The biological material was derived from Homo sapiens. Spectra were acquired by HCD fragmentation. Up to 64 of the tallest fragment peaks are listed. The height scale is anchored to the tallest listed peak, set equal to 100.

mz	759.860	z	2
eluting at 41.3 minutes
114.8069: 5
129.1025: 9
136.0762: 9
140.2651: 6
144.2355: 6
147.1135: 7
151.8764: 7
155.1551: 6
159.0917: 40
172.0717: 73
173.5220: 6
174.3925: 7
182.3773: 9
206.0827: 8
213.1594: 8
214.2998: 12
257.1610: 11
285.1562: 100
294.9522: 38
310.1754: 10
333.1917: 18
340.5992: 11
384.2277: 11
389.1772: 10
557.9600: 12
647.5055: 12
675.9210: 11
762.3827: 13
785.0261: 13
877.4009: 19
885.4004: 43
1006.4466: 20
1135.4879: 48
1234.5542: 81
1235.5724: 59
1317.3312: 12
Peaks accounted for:
y1	147.11
y2	333.19
y6	762.38
y7	877.40
y8	1006.45
y9	1135.49
y10	1234.55
b2	172.07
b3	285.16
b4	384.23
y1-H2O	129.10
a3	257.16
int IV	213.16
imm. W	159.09
Sequence: NGIVEEN[Deamidated]DSNIWK
Probability: 0.95
Could also be: n/a
PTMs: deamidation on N7
Monoisotopic mass: 1517.6998 Da
Protein: Transmembrane protein 182 (TMEM182, Q6ZP80)
Residues: 62-74
Organism: Homo sapiens
Order not fixed by the main ion series: N1-G2, D8-I11